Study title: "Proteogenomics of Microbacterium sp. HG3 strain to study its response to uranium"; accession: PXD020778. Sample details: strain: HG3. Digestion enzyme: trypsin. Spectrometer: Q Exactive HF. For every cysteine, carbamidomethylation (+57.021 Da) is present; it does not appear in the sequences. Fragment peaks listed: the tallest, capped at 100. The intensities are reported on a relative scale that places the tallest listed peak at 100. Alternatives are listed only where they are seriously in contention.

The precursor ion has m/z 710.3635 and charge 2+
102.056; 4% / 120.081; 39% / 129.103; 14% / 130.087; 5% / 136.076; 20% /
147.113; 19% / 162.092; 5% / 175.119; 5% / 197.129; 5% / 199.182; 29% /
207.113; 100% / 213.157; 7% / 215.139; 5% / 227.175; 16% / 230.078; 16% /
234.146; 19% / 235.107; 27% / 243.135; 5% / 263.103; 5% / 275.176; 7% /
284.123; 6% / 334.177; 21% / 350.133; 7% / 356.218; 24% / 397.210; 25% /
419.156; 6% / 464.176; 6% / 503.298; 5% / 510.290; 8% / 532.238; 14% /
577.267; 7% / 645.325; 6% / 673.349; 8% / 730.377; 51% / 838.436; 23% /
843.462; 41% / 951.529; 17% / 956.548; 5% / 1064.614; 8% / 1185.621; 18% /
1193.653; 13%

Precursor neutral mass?
1418.712 Da, found by subtracting 1.00728 from the m/z and multiplying the difference by 2.

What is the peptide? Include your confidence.
- SFDNLLGYLYSK, probability 0.99

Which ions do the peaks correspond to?
120.081: immonium F, 129.103: y1-H2O, 130.087: y1-NH3, 136.076: immonium Y, 147.113: y1, 207.113: a2, 230.078: internal-DN, 234.146: y2, 235.107: b2, 263.103: internal-FD, 334.177: internal-LGY, 350.133: b3, 397.210: y3, 464.176: b4, 510.290: y4, 577.267: b5, 673.349: y5, 730.377: y6, 843.462: y7, 956.548: y8, 1185.621: y10
Looks chimeric with: LIELLTSFGASIR [z=2] - 175.119: y1, 227.175: b2, 356.218: b3, 838.436: y8, 951.529: y9, 1064.614: y10, 1193.653: y11